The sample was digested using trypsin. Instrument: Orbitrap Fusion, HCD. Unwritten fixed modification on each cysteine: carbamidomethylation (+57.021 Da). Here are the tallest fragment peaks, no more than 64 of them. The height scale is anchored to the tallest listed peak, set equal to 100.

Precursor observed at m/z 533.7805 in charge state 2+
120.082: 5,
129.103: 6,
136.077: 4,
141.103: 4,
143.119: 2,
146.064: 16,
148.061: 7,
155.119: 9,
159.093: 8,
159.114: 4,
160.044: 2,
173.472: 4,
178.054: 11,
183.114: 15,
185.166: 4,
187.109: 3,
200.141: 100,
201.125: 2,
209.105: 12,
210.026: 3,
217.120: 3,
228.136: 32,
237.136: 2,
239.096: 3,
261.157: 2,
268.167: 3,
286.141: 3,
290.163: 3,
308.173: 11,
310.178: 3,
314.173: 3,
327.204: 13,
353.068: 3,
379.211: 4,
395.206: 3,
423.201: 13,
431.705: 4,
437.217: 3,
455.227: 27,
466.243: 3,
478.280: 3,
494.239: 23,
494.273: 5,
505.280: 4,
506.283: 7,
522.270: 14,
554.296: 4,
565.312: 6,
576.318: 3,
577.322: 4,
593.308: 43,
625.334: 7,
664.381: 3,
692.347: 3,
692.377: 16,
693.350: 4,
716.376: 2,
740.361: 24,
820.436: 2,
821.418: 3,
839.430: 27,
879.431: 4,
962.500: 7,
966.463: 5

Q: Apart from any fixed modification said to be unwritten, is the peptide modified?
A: Modifications to report: none.

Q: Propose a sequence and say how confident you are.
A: NLVDAVHAVE
Confidence in the match: very high, 99%
Runners-up: -

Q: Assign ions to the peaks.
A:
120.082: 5 ?,
129.103: 6 ?,
136.077: 4 ?,
141.103: 4 ?,
143.119: 2 ?,
146.064: 16 ?,
148.061: 7 y1,
155.119: 9 ?,
159.093: 8 ?,
159.114: 4 ?,
160.044: 2 ?,
173.472: 4 ?,
178.054: 11 ?,
183.114: 15 ?,
185.166: 4 ?,
187.109: 3 ?,
200.141: 100 a2,
201.125: 2 ?,
209.105: 12 HA internal,
210.026: 3 ?,
217.120: 3 ?,
228.136: 32 b2,
237.136: 2 VH internal,
239.096: 3 ?,
261.157: 2 ?,
268.167: 3 ?,
286.141: 3 VDA internal,
290.163: 3 ?,
308.173: 11 AVH internal,
310.178: 3 b3-NH3,
314.173: 3 ?,
327.204: 13 b3,
353.068: 3 ?,
379.211: 4 AVHA internal,
395.206: 3 ?,
423.201: 13 DAVH internal,
431.705: 4 ?,
437.217: 3 y4-H2O,
455.227: 27 y4,
466.243: 3 ?,
478.280: 3 ?,
494.239: 23 ?,
494.273: 5 ?,
505.280: 4 ?,
506.283: 7 ?,
522.270: 14 ?,
554.296: 4 y5,
565.312: 6 ?,
576.318: 3 ?,
577.322: 4 ?,
593.308: 43 ?,
625.334: 7 y6,
664.381: 3 ?,
692.347: 3 ?,
692.377: 16 ?,
693.350: 4 ?,
716.376: 2 ?,
740.361: 24 y7,
820.436: 2 b8,
821.418: 3 y8-H2O,
839.430: 27 y8,
879.431: 4 ?,
962.500: 7 ?,
966.463: 5 ?